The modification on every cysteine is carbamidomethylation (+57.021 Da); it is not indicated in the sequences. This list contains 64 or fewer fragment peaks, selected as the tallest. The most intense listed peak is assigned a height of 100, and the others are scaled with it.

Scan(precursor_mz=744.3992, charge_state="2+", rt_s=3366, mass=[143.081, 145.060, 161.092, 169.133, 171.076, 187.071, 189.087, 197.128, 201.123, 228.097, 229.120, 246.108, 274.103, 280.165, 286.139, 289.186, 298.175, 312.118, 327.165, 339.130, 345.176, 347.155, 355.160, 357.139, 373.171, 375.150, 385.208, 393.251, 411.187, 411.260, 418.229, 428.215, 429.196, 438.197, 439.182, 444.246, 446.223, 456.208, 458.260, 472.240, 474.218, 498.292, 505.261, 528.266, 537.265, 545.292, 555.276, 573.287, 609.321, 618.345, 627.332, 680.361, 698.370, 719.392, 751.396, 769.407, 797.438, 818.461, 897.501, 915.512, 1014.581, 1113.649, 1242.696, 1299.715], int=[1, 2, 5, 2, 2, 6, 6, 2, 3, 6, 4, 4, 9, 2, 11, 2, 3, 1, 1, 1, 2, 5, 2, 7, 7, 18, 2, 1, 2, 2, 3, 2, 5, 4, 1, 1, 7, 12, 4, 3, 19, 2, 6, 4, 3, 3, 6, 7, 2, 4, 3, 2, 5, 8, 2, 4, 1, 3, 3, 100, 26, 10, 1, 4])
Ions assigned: int(AA) at 143.081, int(SG) at 145.060, a2 at 161.092, int(VP-CO) at 169.133, b2-H2O at 171.076, int(GE) at 187.071, b2 at 189.087, int(VP) at 197.128, y2-NH3 at 201.123, b3-H2O at 228.097, int(EV) at 229.120, b3 at 246.108, int(SGE) at 274.103, int(PVT-H2O) at 280.165, int(GEV) at 286.139, y3 at 289.186, int(PVT) at 298.175, a4 at 347.155, b4-H2O at 357.139, int(SGEV) at 373.171, b4 at 375.150, int(GEVV) at 385.208, int(PVTL) at 411.260, y4 at 418.229, a5 at 446.223, b5-H2O at 456.208, y9++ at 458.260, b5 at 474.218, int(PVTLS) at 498.292, y5 at 505.261, a6 at 545.292, b6-H2O at 555.276, b6 at 573.287, y6 at 618.345, int(PVTLSE) at 627.332, y7 at 719.392, b8-H2O at 751.396, b8 at 769.407, y8 at 818.461, y9-H2O at 897.501, y9 at 915.512, y10 at 1014.581, y11 at 1113.649, y12 at 1242.696, y13 at 1299.715
First choice: TSGEVVPVTLSEAAK
Match confidence: 99%
Formula: C64H110N16O24
Calculated monoisotopic mass: 1486.7879 Da
Mass error: -2.7 ppm
Matched intensity: 89%
Bonds covered: 11 of 14
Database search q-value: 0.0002
Organism: Segatella baroniae
Neutral mass: 1486.784 Da

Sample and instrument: Origin (species): Segatella baroniae B14. Sample conditions: strain: B14; material: cells; medium: M2-B. The protein sample was treated with trypsin for digestion. Instrument: Q Exactive HF (fragmentation by HCD).